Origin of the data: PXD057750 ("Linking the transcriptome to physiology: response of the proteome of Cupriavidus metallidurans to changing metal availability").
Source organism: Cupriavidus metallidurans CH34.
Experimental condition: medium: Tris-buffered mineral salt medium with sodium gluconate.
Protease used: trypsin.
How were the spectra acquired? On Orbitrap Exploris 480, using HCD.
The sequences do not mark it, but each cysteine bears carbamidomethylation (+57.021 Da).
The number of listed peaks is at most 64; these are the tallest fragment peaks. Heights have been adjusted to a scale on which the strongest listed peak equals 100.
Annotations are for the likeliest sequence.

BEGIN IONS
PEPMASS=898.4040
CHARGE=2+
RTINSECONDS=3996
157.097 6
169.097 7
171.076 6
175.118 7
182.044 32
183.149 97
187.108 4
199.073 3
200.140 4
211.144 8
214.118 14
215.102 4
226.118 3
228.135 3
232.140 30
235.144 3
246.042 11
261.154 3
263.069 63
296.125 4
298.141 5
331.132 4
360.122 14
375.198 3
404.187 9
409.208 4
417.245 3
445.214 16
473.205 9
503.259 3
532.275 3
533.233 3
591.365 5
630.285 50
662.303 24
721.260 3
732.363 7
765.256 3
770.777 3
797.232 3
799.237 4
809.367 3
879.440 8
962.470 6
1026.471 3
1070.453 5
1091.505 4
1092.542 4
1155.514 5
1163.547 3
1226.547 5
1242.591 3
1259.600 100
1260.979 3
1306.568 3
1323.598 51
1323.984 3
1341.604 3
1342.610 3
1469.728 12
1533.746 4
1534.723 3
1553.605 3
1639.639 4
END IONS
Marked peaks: 175.118 is y1 +R, 375.198 is y3 +AE, 503.259 is y4 +Q, 732.363 is y6 +TQ, 879.440 is y7 +F, 1026.471 is y8 +M[+15.9949], 1155.514 is y9 +E, 1226.547 is y10 +A, 1323.598 is y11 +P, 662.303 is y11^2, 1533.746 is y13 +PI, 263.069 is b2 +DM[+15.9949], 360.122 is b3 +P, 473.205 is b4 +I, 962.470 is y8-CH4SO, 1091.505 is y9-CH4SO, 1259.600 is y11-CH4SO, 1306.568 is y11-NH3, 1469.728 is y13-CH4SO, 199.073 is b2-CH4SO, 296.125 is b3-CH4SO, 409.208 is b4-CH4SO, 445.214 is a4, 298.141 is internal-PAE
Match: DM[+15.9949]PIPAEM[+15.9949]FTQQAER [high, 99%]
Formula: C75H118N20O27S2
Mass error: +1.0 ppm
Explained intensity: 49%
Cleavages seen: 11 of 14
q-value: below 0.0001
Source protein: Trigger factor (tig, Q1LM61)
Residues: 344-358
Protein's organism: Cupriavidus metallidurans
Probable second peptide in the scan: VNIGAGTITCNYDGVNK [z=2] - 214.118 is b2, 261.154 is y2, 417.245 is y4, 532.275 is y5, 1070.453 is y9, 1341.604 is y12